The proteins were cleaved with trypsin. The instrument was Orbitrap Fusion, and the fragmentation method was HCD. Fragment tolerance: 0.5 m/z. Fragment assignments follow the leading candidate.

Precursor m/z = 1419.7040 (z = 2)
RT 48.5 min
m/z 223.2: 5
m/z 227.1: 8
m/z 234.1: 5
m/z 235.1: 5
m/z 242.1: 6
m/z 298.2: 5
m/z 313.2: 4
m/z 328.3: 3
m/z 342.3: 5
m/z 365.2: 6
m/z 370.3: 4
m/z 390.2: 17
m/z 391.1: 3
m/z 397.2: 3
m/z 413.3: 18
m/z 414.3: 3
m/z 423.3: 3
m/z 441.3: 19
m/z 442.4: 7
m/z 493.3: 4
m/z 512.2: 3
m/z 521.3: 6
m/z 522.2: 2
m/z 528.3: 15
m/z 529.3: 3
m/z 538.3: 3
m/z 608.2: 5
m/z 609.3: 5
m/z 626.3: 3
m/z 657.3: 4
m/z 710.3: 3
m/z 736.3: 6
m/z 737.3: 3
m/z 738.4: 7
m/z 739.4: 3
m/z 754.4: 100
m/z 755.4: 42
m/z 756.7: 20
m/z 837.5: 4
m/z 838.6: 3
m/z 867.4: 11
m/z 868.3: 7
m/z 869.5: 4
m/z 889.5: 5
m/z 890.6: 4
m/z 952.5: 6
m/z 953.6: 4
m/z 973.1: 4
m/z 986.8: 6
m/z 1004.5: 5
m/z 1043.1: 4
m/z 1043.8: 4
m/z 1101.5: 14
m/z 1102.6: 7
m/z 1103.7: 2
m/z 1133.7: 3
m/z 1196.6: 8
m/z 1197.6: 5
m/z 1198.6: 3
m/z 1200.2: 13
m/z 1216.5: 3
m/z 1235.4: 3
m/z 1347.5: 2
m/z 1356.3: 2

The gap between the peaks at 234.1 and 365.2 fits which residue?
Taking the difference yields 131.1, in agreement with methionine (M), residue mass 131.0.

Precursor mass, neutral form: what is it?
Taking the proton mass 1.00728 off the m/z and then multiplying by 2 gives 2837.393 Da.

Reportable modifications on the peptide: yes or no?
No, nothing to report.

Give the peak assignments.
  234.1 y_2 +SK
  365.2 y_3 +M
  528.3 y_4 +Y
  657.3 y_5 +E
  754.4 y_6 +P
  867.4 y_7 +I
  1004.5 y_8 +H
  1101.5 y_9 +P
  370.3 b_4
  441.3 b_5 +A
  538.3 b_6 +P
  609.3 b_7 +A
  738.4 b_8 +E
  837.5 b_9 +V
  952.5 b_10 +D
  1196.6 b_12 +ED
  736.3 y_6-H2O
  423.3 b_5-H2O
  521.3 b_6-NH3
  342.3 a_4
  413.3 a_5
  442.4 b_5 isotope
  522.2 b_6-NH3 isotope
  529.3 y_4 isotope
  739.4 b_8 isotope
  755.4 y_6 isotope
  838.6 b_9 isotope
  868.3 y_7 isotope
  953.6 b_10 isotope
  1102.6 y_9 isotope

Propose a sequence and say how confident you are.
KAGLAPAEVDEDGKEINPHIPEYMSK
Assignment confidence: 99%

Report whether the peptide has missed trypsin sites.
missed=2; after K1 and K14.

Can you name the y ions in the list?
y2, y3, y4, y5, y6, y7, y8 and y9.